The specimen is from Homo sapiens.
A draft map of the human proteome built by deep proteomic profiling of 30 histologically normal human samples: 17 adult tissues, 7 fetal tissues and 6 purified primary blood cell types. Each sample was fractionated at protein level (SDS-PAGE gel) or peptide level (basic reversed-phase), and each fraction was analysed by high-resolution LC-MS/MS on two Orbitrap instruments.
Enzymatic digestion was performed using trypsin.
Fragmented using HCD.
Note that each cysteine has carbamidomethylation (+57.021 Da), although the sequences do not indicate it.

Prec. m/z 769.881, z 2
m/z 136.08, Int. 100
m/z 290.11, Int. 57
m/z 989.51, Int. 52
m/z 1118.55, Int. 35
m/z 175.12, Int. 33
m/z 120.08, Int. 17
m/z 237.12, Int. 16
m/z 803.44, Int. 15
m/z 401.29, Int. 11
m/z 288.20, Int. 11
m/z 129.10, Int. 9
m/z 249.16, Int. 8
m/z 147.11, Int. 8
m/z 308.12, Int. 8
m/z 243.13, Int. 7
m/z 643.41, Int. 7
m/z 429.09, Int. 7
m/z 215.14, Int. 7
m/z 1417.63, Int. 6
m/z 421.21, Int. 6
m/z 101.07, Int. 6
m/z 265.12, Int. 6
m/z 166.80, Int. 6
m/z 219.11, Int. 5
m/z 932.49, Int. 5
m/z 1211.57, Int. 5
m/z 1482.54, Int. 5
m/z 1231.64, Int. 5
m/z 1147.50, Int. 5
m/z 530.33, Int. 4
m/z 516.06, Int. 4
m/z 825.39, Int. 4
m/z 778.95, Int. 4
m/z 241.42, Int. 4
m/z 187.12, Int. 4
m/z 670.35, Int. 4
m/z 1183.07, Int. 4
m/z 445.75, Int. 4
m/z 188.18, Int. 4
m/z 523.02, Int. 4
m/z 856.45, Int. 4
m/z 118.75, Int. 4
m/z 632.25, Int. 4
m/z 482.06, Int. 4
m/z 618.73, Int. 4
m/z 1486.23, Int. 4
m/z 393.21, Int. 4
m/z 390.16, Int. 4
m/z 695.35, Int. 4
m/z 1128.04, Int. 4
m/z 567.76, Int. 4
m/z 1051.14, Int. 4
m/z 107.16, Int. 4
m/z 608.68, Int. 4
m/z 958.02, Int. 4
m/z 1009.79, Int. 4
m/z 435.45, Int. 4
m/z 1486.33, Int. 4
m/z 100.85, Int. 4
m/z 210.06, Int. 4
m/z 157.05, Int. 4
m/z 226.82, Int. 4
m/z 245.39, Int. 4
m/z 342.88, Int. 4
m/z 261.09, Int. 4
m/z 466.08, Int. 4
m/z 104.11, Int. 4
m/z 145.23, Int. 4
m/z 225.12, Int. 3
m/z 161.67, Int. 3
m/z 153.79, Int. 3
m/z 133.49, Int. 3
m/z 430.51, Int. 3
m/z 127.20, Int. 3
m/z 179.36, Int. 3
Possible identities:
1. [+43.0058]-TYLEGECLELLR (0.99)
Modifications: carbamylation on the N-terminus; Theoretical neutral mass: 1537.7446 Da; Intensity explained: 57%; Protein match: HLA class I histocompatibility antigen, alpha chain F (HLA-F, P30511); Position in protein: 179-190; Organism: Homo sapiens; Measured neutral mass: 1537.747 Da
Peaks accounted for: 136.08 (immonium Y), 290.11 (b2-H2O), 989.51 (y8), 1118.55 (y9), 175.12 (y1), 803.44 (y6), 401.29 (y3), 288.20 (y2), 308.12 (b2), 243.13 (int. LE), 643.41 (y5), 215.14 (int. LE-CO), 421.21 (b3), 932.49 (y7), 1231.64 (y10), 530.33 (y4), 393.21 (a3)